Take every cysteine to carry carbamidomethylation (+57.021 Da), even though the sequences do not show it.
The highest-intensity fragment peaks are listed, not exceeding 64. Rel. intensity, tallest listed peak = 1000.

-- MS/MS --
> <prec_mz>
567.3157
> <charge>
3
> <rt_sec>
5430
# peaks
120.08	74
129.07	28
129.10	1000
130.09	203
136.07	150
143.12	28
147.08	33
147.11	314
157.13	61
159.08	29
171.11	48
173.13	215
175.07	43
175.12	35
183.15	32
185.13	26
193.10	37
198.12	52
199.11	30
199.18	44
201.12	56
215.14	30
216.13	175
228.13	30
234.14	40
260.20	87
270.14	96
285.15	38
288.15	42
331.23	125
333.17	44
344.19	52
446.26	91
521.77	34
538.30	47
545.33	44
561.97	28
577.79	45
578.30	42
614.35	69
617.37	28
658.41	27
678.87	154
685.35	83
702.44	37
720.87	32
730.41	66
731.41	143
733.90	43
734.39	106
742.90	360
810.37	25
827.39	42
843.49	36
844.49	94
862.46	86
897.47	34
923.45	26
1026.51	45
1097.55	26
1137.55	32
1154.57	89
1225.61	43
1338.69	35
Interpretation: SKQEALRNDLVDALK
Confidence: confident, 99%
Close rivals: none in contention
Mods: none
Molecular formula: C72H126N22O25
Calculated monoisotopic mass: 1698.9264 Da
Error: -0.7 ppm
Explained intensity: 59%
Cleavages seen: 10 of 14
Observed mass: 1698.925 Da
Identified fragments: 147.11 (y1 +K) | 260.20 (y2 +L) | 331.23 (y3 +A) | 446.26 (y4 +D) | 545.33 (y5 +V) | 658.41 (y6 +L) | 614.35 (y11++) | 678.87 (y12++ +E) | 742.90 (y13++ +Q) | 538.30 (y14+++ +K) | 216.13 (b2 +SK) | 344.19 (b3 +Q) | 521.77 (b9++) | 578.30 (b10++ +L) | 685.35 (b12++ +VD) | 720.87 (b13++ +A) | 129.10 (y1-H2O) | 130.09 (y1-NH3) | 733.90 (y13-H2O++) | 734.39 (y13-NH3++) | 198.12 (b2-H2O) | 199.11 (b2-NH3)

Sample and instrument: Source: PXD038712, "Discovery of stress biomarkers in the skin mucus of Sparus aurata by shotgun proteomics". The sample originates from Sparus aurata. Sample details: material: skin mucus; treatment: hypoxia. Protease used: trypsin. The peptides were measured on Q Exactive.